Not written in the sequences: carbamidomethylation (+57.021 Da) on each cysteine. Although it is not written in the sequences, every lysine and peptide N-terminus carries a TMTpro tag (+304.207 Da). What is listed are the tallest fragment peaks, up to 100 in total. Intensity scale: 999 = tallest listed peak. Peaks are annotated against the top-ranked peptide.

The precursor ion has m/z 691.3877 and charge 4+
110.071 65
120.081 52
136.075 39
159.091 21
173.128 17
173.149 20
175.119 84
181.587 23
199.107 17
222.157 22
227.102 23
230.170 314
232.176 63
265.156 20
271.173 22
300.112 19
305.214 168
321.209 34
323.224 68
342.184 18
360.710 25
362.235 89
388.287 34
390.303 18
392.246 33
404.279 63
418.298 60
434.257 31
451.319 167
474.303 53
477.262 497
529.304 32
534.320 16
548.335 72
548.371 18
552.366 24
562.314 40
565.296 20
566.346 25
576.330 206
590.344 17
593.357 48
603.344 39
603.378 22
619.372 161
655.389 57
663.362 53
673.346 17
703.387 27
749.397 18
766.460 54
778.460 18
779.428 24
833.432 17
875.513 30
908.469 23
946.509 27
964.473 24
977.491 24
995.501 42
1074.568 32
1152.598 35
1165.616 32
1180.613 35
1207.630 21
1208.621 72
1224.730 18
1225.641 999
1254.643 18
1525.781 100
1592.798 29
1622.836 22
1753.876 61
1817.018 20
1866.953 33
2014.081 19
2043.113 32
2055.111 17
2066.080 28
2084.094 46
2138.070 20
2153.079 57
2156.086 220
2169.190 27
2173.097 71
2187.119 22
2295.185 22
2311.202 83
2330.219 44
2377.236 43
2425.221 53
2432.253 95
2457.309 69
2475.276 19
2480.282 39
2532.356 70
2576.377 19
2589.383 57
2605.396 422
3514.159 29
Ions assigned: y1 +K at 451.319 | y2 +D at 566.346 | y4 +SL at 766.460 | y14 at 1817.018 | y16 +PE at 2043.113 | b1 +V at 404.279 | b3(2+) +CR at 360.710 | b5 +PE at 946.509 | b7 +AG at 1074.568 | b16 at 2084.094 | y2-H2O at 548.335 | b3-NH3 at 703.387 | b9-H2O at 1254.643 | b11-NH3 at 1525.781 | b12-NH3 at 1622.836 | b13-NH3 at 1753.876 | b14-NH3 at 1866.953 | b16-H2O at 2066.080 | b18-NH3 at 2295.185 | tag ion at 305.214
Best candidate: VCRPEAGPTNRPMLISLDK, high, 90%
Calculated mass: 2761.5228 Da
Precursor error: -0.4 ppm
Intensity explained: 16%
Cleavages seen: 8 of 18
Protein's organism: Mus musculus
Precursor neutral mass: 2761.522 Da

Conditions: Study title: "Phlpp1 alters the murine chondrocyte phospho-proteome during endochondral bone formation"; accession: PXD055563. Sample from Mus musculus. Sample details: material: chondrocytes; extract: total protein (unenriched); fraction: 01. Protease used: trypsin. Which instrument? Orbitrap Fusion Lumos.